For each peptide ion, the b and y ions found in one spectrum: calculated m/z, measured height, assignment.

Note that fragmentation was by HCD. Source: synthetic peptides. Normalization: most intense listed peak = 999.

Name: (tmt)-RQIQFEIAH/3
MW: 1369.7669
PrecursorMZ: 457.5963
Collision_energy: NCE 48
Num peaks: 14
156.077 999 y(1)
193.639 50 b(1)^2+
227.114 100 y(2)
257.669 100 b(2)^2+
314.211 80 b(3)^2+
378.240 450 b(4)^2+
386.271 160 b(1)
451.774 80 b(5)^2+
514.330 60 b(2)
516.295 70 b(6)^2+
627.414 110 b(3)
755.473 160 b(4)
902.541 30 b(5)
1031.583 30 b(6)

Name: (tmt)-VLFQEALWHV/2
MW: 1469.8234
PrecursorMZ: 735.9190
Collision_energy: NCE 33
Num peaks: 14
255.145 999 y(2)
329.239 90 b(1)
441.224 220 y(3)
442.323 70 b(2)
554.309 30 y(4)
589.391 90 b(3)
625.346 30 y(5)
677.379 180 b(9)^2+
717.450 100 b(4)
846.492 230 b(5)
917.529 529 b(6)
1030.613 809 b(7)
1142.599 20 y(9)
1216.693 280 b(8)

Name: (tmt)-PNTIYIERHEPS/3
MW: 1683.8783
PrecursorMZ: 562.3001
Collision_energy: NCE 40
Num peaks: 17
106.050 70 y(1)
203.103 799 y(2)
327.223 20 b(1)
441.266 380 b(2)
469.204 20 y(4)
542.314 999 b(3)
608.848 300 b(8)^2+
625.305 80 y(5)
655.398 430 b(4)
677.377 140 b(9)^2+
741.899 80 b(10)^2+
754.348 190 y(6)
818.461 140 b(5)
867.432 170 y(7)
931.545 40 b(6)
1030.495 230 y(8)
1060.588 40 b(7)

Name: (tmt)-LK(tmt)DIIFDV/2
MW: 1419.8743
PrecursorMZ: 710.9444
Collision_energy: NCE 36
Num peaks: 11
233.113 42 y(2)
343.254 42 b(1)
380.182 14 y(3)
464.815 689 b(4)^2+
521.357 745 b(5)^2+
594.891 310 b(6)^2+
652.405 999 b(7)^2+
815.539 127 b(3)
928.623 84 b(4)
1041.707 70 b(5)
1078.635 28 y(7)

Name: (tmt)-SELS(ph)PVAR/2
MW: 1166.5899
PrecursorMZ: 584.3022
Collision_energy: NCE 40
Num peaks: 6
175.119 999 y(1)
246.156 140 y(2)
317.202 120 b(1)
442.277 629 y(4)
446.245 290 b(2)
559.329 140 b(3)

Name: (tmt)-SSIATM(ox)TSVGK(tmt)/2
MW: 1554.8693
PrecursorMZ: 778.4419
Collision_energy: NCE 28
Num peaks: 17
317.202 400 b(1)
376.276 360 y(1)
404.234 529 b(2)
433.297 999 y(2)
517.318 909 b(3)
532.366 330 y(3)
588.355 819 b(4)
619.398 490 y(4)
689.403 549 b(5)
720.445 450 y(5)
836.439 240 b(6)
867.481 220 y(6)
937.486 150 b(7)
968.528 280 y(7)
1024.518 130 b(8)
1039.566 380 y(8)
1123.587 140 b(9)

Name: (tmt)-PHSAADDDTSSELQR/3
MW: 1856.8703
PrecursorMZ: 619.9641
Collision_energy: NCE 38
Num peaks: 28
175.119 340 y(1)
232.645 539 b(2)^2+
276.161 999 b(3)^2+
303.178 430 y(2)
311.679 759 b(4)^2+
327.223 20 b(1)
347.198 340 b(5)^2+
404.711 490 b(6)^2+
416.262 340 y(3)
462.225 390 b(7)^2+
464.282 539 b(2)
519.738 440 b(8)^2+
545.304 210 y(4)
551.314 220 b(3)
570.262 40 b(9)^2+
622.351 240 b(4)
632.336 529 y(5)
693.388 130 b(5)
719.368 669 y(6)
808.415 100 b(6)
820.416 310 y(7)
923.442 60 b(7)
935.443 140 y(8)
1038.469 80 b(8)
1050.470 100 y(9)
1165.497 80 y(10)
1236.534 50 y(11)
1307.571 20 y(12)

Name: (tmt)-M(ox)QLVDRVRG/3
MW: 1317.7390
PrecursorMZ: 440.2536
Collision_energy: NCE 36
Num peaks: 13
232.140 107 y(2)
244.159 999 y(4)^2+
301.672 71 y(5)^2+
331.209 178 y(3)
351.206 36 y(6)^2+
377.206 107 b(1)
407.748 107 y(7)^2+
471.778 428 y(8)^2+
487.310 143 y(4)
505.264 250 b(2)
602.337 71 y(5)
618.348 71 b(3)
701.405 36 y(6)

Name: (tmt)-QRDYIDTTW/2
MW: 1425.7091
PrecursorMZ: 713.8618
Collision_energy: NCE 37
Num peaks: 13
205.097 210 y(1)
306.145 150 y(2)
396.714 130 b(4)^2+
453.256 50 b(5)^2+
510.769 999 b(6)^2+
514.330 40 b(2)
561.293 90 b(7)^2+
611.817 80 b(8)^2+
629.357 120 b(3)
792.420 80 b(4)
1020.531 470 b(6)
1121.579 50 b(7)
1222.627 40 b(8)